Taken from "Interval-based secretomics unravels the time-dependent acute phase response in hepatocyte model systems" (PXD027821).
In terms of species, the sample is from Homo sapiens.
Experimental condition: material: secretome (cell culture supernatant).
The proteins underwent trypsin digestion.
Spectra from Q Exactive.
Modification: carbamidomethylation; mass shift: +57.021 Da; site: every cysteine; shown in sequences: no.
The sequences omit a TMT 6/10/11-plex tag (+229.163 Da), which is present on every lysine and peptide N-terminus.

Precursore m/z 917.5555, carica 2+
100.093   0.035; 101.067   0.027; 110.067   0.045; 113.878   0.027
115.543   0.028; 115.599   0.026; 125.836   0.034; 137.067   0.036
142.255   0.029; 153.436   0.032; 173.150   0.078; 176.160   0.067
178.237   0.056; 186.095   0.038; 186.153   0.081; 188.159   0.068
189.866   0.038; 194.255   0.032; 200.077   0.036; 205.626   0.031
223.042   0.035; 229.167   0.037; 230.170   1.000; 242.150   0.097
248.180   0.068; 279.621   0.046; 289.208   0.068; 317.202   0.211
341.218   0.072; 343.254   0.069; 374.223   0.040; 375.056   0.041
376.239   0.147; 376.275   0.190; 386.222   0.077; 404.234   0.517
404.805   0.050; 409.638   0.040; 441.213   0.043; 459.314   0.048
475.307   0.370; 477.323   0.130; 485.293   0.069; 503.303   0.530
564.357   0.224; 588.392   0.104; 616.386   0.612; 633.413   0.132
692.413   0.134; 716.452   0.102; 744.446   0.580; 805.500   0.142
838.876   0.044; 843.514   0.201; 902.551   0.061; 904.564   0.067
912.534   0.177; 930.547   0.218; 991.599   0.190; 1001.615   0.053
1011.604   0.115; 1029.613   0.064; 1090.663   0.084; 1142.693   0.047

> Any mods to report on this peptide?
No, none to report.

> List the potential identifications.
SSVLQVSVLQSTK
Chance of being right: 99%

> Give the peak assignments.
376.28: y1 +K; 477.32: y2 +T; 564.36: y3 +S; 692.41: y4 +Q; 805.50: y5 +L; 904.56: y6 +V; 991.60: y7 +S; 1090.66: y8 +V; 317.20: b1 +S; 404.23: b2 +S; 503.30: b3 +V; 616.39: b4 +L; 744.45: b5 +Q; 843.51: b6 +V; 930.55: b7 +S; 1029.61: b8 +V; 1142.69: b9 +L; 459.31: y2-H2O; 386.22: b2-H2O; 485.29: b3-H2O; 912.53: b7-H2O; 1011.60: b8-H2O; 289.21: a1; 376.24: a2; 475.31: a3; 588.39: a4; 716.45: a5; 902.55: a7; 1001.62: a8; 242.15: int. LQ; 341.22: int. VLQ; 230.17: tag ion